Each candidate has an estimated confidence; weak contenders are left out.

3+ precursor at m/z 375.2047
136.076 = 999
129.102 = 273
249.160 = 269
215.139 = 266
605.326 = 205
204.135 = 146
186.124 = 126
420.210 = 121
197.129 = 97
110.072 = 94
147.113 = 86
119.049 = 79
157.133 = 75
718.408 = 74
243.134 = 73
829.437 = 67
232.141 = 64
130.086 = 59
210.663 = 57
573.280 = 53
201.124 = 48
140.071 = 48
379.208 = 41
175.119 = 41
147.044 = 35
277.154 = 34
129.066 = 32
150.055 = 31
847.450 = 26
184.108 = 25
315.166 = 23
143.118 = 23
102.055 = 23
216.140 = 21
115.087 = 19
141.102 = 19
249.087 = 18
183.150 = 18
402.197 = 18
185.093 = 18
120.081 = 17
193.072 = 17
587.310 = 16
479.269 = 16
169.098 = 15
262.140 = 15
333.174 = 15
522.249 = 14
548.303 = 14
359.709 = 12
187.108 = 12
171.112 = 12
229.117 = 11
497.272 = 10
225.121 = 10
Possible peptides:
1) YIEIGKSEGK, 99%
Calculated mass: 1122.5921 Da
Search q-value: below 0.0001
From protein: 1-pyrroline-5-carboxylate dehydrogenase (rocA, P39634)
Position in protein: 374-383
Measured neutral mass: 1122.592 Da
Residues whose order the peaks leave open: Y1-I2
Fragment assignments: 136.076 [Imm-Y]; 129.102 [y1-H2O]; 249.160 [a2]; 215.139 [internal IE-CO]; 605.326 [y6]; 204.135 [y2]; 186.124 [y2-H2O]; 420.210 [y4]; 147.113 [y1]; 718.408 [y7]; 243.134 [internal IE]; 829.437 [y8-H2O]; 130.086 [y1-NH3]; 277.154 [b2]; 847.450 [y8]; 315.166 [y3-H2O]; 143.118 [internal IG-CO]; 102.055 [Imm-E]; 216.140 [internal IE-CO+i]; 402.197 [y4-H2O]; 587.310 [y6-H2O]; 333.174 [y3]; 548.303 [y5]; 359.709 [y7^2]; 187.108 [y2-NH3]; 171.112 [internal IG]; 225.121 [internal IE-H2O]

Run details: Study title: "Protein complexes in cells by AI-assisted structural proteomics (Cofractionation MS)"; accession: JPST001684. This one is from Bacillus subtilis subsp. subtilis str. 168. Recorded for this sample: strain: 168. The enzyme used for digestion was trypsin. Data acquired on Q Exactive.